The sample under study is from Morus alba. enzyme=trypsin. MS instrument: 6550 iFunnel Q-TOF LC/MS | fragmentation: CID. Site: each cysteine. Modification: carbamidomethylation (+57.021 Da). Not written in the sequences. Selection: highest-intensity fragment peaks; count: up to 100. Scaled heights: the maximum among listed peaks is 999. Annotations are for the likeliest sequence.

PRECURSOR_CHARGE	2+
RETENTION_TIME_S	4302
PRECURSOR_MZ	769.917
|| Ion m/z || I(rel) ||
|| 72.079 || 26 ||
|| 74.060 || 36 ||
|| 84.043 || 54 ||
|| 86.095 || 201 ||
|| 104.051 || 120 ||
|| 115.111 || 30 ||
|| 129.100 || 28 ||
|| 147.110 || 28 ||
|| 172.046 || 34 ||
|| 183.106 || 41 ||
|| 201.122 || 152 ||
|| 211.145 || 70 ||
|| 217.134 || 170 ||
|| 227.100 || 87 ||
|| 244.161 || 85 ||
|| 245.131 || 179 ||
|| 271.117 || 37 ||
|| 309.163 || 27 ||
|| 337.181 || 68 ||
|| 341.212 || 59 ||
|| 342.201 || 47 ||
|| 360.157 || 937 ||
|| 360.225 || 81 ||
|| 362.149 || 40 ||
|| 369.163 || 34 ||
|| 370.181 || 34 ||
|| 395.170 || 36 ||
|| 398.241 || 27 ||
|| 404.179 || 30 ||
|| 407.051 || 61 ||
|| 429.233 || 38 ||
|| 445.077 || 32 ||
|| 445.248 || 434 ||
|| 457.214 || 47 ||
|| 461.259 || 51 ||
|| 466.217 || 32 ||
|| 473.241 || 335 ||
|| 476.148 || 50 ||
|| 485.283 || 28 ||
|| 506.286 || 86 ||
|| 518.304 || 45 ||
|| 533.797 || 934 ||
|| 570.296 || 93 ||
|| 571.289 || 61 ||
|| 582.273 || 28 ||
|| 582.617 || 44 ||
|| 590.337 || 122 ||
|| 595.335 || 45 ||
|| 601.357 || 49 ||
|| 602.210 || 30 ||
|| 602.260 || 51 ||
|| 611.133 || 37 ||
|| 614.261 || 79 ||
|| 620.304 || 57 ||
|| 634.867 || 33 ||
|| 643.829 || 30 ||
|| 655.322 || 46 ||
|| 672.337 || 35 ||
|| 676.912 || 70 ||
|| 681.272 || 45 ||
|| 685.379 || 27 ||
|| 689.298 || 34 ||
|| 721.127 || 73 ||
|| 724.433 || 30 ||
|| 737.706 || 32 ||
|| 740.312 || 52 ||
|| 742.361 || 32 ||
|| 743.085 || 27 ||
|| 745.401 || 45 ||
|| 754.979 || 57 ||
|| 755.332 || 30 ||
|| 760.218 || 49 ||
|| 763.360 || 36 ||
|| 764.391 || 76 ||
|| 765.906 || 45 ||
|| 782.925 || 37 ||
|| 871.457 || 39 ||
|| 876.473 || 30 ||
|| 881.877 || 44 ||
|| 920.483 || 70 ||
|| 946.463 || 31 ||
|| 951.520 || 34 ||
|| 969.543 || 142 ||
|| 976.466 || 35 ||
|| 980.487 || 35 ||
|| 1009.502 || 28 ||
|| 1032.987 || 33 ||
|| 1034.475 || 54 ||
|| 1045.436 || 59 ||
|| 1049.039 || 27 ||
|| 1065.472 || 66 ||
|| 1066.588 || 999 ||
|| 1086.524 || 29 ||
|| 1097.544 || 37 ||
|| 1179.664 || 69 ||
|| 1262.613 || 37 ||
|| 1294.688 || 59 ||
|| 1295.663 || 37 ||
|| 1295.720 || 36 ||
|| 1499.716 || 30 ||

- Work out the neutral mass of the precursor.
  1537.819 Da, from (m/z − 1.00728) × 2.

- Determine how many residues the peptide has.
  15 amino acid residues.

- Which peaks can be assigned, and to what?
  72.079 imm V; 84.043 imm E-H2O; 86.095 imm L/I; 104.051 imm M; 129.100 y1-H2O+; 147.110 y1+; 211.145 internal IP; 217.134 a2+; 245.131 b2+; 342.201 internal LDI; 360.157 b3+; 445.248 a4+; 473.241 b4+; 533.797 y11++; 570.296 b5+; 590.337 y12++; 601.357 y6+; 951.520 y10-H2O+; 969.543 y10+; 1009.502 b10+; 1066.588 y11+; 1179.664 y12+; 1294.688 y13+

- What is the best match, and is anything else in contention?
  1. MLDIPPAAEALNGVK (prob. 0.99)

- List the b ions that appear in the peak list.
  b2, b3, b4, b5 and b10.

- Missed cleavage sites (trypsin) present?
  Missed sites: 0.

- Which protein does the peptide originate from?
  Malate dehydrogenase (L484_021433, W9RPQ1, Morus notabilis), residues 42 to 56.